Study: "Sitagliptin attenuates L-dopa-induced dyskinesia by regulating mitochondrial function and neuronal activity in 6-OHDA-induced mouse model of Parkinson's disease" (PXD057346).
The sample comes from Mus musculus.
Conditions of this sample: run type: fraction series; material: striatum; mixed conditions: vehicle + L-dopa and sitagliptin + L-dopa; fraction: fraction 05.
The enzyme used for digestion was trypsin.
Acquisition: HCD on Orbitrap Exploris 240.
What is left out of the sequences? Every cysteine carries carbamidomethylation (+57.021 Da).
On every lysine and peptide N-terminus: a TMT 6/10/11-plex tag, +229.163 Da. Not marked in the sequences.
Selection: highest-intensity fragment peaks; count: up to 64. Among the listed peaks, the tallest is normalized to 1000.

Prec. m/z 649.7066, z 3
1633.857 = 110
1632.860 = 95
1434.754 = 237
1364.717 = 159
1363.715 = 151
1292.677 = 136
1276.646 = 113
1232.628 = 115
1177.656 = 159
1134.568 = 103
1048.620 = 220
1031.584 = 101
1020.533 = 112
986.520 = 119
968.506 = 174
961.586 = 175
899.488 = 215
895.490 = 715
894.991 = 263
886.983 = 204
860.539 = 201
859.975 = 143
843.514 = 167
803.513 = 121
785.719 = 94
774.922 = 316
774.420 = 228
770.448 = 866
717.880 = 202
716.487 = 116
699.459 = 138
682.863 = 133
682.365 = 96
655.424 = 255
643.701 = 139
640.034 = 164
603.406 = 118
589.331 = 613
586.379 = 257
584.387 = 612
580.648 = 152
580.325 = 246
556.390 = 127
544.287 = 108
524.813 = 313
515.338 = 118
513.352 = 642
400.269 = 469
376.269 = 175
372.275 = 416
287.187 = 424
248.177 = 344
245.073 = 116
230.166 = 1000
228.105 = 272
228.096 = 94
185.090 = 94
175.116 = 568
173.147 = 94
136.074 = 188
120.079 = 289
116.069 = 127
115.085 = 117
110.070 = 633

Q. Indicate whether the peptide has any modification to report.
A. No modification to report.

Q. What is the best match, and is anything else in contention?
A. GILAADESTGSIAKR, 0.99

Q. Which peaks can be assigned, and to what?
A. 175.116 is y1+ +R | 603.406 is y3+ +AK | 716.487 is y4+ +I | 803.513 is y5+ +S | 860.539 is y6+ +G | 961.586 is y7+ +T | 1048.620 is y8+ +S | 524.813 is y8++ | 1177.656 is y9+ +E | 589.331 is y9++ | 1292.677 is y10+ +D | 1363.715 is y11+ +A | 682.365 is y11++ | 1434.754 is y12+ +A | 717.880 is y12++ | 774.420 is y13++ +L | 287.187 is b1+ +G | 400.269 is b2+ +I | 513.352 is b3+ +L | 584.387 is b4+ +A | 655.424 is b5+ +A | 770.448 is b6+ +D | 899.488 is b7+ +E | 986.520 is b8+ +S | 515.338 is y2-NH3+ | 586.379 is y3-NH3+ | 699.459 is y4-NH3+ | 843.514 is y6-NH3+ | 1031.584 is y8-NH3+ | 580.325 is y9-H2O++ | 968.506 is b8-H2O+ | 372.275 is a2+ | 556.390 is a4+ | 643.701 is prec-H2O+++ | 245.073 is internal DE | 230.166 is intact tag | 682.863 is y11++ isotope | 774.922 is y13++ isotope | 1364.717 is y11+ isotope

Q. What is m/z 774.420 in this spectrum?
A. That's y13++ at m/z 774.420, in other words the last 13 residues (LAADESTGSIAKR), charge 2+.

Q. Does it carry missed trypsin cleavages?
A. The chain stayed uncut after K14, which makes 1.

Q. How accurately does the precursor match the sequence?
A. The expected m/z is 649.7140, making the error -11.4 ppm.